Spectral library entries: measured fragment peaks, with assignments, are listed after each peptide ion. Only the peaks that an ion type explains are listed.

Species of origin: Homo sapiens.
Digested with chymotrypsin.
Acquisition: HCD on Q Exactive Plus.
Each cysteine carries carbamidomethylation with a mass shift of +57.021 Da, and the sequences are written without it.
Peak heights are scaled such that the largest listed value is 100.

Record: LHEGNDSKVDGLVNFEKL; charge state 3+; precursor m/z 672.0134
102.056 15 immonium E
110.072 39 immonium H
120.081 45 immonium F
132.102 12 y1
223.155 21 a2
234.124 29 int NF-CO
251.150 100 b2
260.197 40 y2
262.120 10 int NF
380.193 28 b3
633.313 14 b12++
634.319 32 y17+++
650.353 17 y5
749.430 10 y6
753.309 14 b7
817.917 17 y15++
873.439 14 y16-H2O++
882.444 33 y16++
919.526 16 y8
1034.548 27 y9
1133.620 16 y10
Posterior probability: 99%